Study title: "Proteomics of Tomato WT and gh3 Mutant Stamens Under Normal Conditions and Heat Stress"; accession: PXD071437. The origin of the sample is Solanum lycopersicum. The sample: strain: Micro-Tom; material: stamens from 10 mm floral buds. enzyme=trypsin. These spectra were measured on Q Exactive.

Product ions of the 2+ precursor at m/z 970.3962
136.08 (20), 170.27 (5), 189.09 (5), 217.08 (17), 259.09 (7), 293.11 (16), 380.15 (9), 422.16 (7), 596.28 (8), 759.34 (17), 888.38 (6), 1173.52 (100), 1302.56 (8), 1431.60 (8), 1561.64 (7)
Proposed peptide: SEYEEEPTSEYGSGYGR [0.99]
Modifications: none
Molecular formula: C82H114N20O35
Theoretical neutral mass: 1938.7755 Da
Precursor error: +1.2 ppm
Backbone bonds with an ion: 8 of 16
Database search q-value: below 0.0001
Source protein: Uncharacterized protein (A0A3Q7FB67)
Observed mass: 1938.778 Da
Residues the ladder does not order: S1-E2, P7-S9, G12-R17
Fragment matches: 136.08 [imm(Y)] | 189.09 [a2] | 217.08 [b2] | 259.09 [internal-EE] | 293.11 [internal-EY] | 380.15 [b3] | 422.16 [internal-EYE] | 596.28 [y6] | 759.34 [y7] | 888.38 [y8] | 1173.52 [y11] | 1302.56 [y12] | 1431.60 [y13]